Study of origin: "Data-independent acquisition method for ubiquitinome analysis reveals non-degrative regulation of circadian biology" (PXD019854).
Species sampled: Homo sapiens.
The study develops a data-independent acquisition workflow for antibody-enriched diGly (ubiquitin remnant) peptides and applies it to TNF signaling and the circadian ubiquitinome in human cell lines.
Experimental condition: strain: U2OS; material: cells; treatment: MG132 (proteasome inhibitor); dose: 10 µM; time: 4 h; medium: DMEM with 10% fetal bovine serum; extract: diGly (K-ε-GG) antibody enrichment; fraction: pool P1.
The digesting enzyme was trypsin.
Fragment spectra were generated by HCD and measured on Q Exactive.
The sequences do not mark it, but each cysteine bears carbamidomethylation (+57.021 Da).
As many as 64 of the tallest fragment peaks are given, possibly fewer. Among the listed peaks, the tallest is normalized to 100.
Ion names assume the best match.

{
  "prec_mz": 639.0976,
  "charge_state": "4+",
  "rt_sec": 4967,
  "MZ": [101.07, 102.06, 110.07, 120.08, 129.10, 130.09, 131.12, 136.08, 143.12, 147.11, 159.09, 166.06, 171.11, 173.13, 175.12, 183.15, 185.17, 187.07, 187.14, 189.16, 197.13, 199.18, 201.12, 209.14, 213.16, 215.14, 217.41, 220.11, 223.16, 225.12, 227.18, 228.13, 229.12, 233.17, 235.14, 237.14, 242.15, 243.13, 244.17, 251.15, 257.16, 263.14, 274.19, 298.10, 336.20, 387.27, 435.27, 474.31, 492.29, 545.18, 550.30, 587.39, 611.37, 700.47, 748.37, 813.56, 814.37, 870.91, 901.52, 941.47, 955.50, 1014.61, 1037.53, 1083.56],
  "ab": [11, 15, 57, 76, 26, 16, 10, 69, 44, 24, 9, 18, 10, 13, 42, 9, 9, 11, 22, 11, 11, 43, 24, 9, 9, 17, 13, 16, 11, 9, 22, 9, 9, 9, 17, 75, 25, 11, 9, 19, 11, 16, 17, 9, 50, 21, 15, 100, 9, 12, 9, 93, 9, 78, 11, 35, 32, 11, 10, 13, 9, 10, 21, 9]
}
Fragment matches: y1+ 175.12 | y2+ 274.19 | y3+ 387.27 | y4+ 474.31 | y5+ 587.39 | y6+ 700.47 | y7+ 813.56 | b2+ 237.14 | b3+ 336.20 | b4+ 435.27 | b5+ 550.30 | b7+ 955.50 | b8+ 1083.56 | b13++ 814.37 | b14++ 870.91 | y2-NH3+ 257.16 | a2+ 209.14 | int LS-CO 173.13 | int LV-CO 185.17 | int GE 187.07 | int II-CO 199.18 | int LS 201.12 | int LV 213.16 | int II 227.18 | int DI 229.12 | immonium Q 101.07 | immonium E 102.06 | immonium H 110.07 | immonium Y 136.08
Putative IDs:
1. VHVVDK[GG]YQGEENDIILLSLVR (high, 99%)
Mods: a diglycine remnant of ubiquitin on K6 | Molecular formula: C113H185N31O36 | Calculated mass: 2552.3599 Da | Mass error: +0.6 ppm | Intensity explained: 61% | Backbone bonds with an ion: 14 of 20 | Species: Homo sapiens | Precursor neutral mass: 2552.361 Da